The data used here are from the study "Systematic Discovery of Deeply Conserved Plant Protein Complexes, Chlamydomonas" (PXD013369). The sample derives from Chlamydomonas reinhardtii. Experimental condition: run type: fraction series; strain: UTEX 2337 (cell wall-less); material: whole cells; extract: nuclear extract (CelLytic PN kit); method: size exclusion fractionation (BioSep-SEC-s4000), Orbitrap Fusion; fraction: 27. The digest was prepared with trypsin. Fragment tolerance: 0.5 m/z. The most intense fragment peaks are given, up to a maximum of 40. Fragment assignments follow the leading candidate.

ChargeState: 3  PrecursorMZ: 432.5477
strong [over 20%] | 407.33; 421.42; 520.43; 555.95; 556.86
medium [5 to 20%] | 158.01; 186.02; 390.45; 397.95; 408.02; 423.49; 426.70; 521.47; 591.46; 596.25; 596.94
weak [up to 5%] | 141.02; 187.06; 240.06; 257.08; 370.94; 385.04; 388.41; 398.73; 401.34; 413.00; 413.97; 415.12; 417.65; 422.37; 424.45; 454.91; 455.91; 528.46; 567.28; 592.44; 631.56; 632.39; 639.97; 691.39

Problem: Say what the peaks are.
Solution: a2 = 158.01, b2 = 186.02, y6^2 = 390.45, prec-H2O^3 = 426.70, y8^2 = 520.43, y9^2 = 555.95, y10^2 = 591.46

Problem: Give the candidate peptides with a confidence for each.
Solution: NAAMEFEDKLK
Estimated confidence: 99%

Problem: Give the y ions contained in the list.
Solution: y6, y8, y9 and y10.

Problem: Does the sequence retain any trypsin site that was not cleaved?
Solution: The chain stayed uncut after K9, which makes 1.